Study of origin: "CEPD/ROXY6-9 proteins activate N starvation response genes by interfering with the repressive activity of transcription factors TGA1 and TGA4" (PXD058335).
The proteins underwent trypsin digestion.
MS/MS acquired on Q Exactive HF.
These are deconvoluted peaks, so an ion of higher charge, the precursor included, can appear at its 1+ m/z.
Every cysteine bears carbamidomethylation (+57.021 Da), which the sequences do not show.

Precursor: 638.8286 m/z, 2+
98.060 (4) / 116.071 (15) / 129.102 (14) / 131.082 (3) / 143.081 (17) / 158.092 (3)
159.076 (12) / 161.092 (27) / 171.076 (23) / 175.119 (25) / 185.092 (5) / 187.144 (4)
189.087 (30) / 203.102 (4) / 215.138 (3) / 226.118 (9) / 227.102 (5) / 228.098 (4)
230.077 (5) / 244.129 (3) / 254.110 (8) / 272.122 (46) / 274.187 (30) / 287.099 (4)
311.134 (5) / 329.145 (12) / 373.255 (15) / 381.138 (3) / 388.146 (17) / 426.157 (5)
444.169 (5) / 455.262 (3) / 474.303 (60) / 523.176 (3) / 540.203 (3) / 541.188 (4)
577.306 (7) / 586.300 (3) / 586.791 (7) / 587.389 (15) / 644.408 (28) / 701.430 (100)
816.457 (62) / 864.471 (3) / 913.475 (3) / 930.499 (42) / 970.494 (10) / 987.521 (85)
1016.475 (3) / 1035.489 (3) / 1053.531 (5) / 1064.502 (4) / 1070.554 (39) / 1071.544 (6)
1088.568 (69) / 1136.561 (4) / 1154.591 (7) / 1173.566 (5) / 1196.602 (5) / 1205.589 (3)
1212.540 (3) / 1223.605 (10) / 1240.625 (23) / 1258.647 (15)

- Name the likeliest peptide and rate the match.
  STTGNDGGITVVR
How sure: 0.99

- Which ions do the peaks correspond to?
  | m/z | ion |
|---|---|
| 131.082 | int TG-CO |
| 158.092 | y1-NH3 |
| 159.076 | int TG |
| 161.092 | a2 |
| 171.076 | b2-H2O |
| 175.119 | y1 |
| 185.092 | int TT-H2O |
| 187.144 | int IT-CO |
| 189.087 | b2 |
| 203.102 | int TT |
| 215.138 | int IT |
| 230.077 | int ND |
| 272.122 | b3-H2O |
| 274.187 | y2 |
| 287.099 | int GND |
| 329.145 | b4-H2O |
| 373.255 | y3 |
| 388.146 | int TGND |
| 444.169 | b5-NH3 |
| 474.303 | y4 |
| 586.300 | y12-H2O 2+ |
| 587.389 | y5 |
| 644.408 | y6 |
| 701.430 | y7 |
| 816.457 | y8 |
| 913.475 | y9-NH3 |
| 930.499 | y9 |
| 970.494 | y10-NH3 |
| 987.521 | y10 |
| 1070.554 | y11-H2O |
| 1071.544 | y11-NH3 |
| 1088.568 | y11 |

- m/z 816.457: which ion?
  The m/z 816.457 peak is y8, meaning the last 8 residues (DGGITVVR), charge 1+.

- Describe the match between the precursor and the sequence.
  The deviation from the calculated m/z of 638.8282 is +0.6 ppm.